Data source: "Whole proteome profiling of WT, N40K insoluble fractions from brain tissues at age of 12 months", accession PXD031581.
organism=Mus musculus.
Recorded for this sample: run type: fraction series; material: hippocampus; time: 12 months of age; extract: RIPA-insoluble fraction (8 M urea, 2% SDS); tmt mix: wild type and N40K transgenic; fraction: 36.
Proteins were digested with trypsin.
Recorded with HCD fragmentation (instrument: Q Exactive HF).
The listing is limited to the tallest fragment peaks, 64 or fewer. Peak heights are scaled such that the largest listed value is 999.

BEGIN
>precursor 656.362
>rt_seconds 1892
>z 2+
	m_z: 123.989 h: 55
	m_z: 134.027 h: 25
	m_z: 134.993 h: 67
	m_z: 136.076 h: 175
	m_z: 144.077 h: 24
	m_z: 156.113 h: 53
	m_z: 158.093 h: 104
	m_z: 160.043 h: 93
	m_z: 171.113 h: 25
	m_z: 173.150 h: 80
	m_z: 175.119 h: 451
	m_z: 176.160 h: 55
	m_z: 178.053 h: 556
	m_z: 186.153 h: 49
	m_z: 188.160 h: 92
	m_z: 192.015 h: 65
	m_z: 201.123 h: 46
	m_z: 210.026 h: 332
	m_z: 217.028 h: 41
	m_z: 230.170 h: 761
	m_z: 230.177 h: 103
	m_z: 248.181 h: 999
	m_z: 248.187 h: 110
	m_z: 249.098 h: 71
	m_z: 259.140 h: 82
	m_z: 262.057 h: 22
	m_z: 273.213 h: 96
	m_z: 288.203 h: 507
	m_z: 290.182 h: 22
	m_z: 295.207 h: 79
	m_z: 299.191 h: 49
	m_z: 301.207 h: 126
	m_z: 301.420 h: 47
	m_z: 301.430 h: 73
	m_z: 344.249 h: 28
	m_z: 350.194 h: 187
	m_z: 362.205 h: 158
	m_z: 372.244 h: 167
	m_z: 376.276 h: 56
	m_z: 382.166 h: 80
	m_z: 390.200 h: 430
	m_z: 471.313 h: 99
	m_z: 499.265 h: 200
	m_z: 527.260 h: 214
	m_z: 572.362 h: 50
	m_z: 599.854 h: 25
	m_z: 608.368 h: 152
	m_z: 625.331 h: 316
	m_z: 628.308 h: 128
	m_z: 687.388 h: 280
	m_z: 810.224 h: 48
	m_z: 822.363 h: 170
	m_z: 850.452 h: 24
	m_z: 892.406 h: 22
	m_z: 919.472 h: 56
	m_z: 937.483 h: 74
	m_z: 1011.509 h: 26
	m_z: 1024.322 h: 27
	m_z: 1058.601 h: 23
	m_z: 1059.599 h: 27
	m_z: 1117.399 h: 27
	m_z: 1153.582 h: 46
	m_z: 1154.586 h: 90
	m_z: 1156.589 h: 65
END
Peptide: [TMT6plex]-AAVTDYSVTR
Assignment confidence: almost certain, 99%
Elemental formula: C54[13C]4H95N14[15N]O19
Theoretical neutral mass: 1310.7033 Da
Share of listed intensity explained: 33%
Bonds covered: 8 of 9
Protein match: Connector enhancer of kinase suppressor of ras 2 (Cnksr2, Q80YA9)
Protein's organism: Mus musculus
Precursor neutral mass: 1310.709 Da
Termini: one end was not made by the enzyme
Fragment assignments:
- y1, 175.119
- y5, 625.331
- y9, 1011.509
- b1, 301.207
- b2, 372.244
- b3, 471.313
- b4, 572.362
- b5, 687.388
- b6, 850.452
- b7, 937.483
- y1-NH3, 158.093
- y2-NH3, 259.140
- b7-H2O, 919.472
- a1, 273.213
- a2, 344.249
- immonium Y, 136.076
- cleaved tag, 230.170